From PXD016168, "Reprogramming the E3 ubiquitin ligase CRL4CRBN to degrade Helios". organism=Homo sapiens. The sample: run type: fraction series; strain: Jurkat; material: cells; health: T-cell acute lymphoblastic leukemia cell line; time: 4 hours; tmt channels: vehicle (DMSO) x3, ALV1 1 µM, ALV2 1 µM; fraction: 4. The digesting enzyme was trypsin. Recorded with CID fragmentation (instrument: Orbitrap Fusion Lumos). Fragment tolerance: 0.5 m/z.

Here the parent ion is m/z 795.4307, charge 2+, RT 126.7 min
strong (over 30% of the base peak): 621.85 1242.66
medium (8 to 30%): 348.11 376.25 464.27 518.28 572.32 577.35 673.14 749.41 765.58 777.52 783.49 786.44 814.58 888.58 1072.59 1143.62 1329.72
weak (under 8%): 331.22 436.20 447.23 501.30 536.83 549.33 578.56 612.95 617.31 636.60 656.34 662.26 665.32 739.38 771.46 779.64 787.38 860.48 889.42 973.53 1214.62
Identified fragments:
| m/z | ion |
|---|---|
| 331.22 | y3-NH3 |
| 348.11 | y3 |
| 447.23 | y4 |
| 501.30 | y5-NH3 |
| 518.28 | y5 |
| 617.31 | y6 |
| 786.44 | precursor-H2O^2+ |
| 860.48 | b6 |
| 973.53 | b7 |
| 1072.59 | b8 |
| 1143.62 | b9 |
| 1214.62 | a10 |
| 1242.66 | b10 |
| 1329.72 | b11 |
Best candidate: [+229.1629]-VGSLNC[+57.0215]IVAVSQN - almost certain, 99%
Chemical formula: C64[13C]4H117N18[15N]O22S | Error: +1.4 ppm | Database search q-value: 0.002 | Peptide ends: one end was not made by the enzyme | Order taken from the database: V1-C6, Q12-N13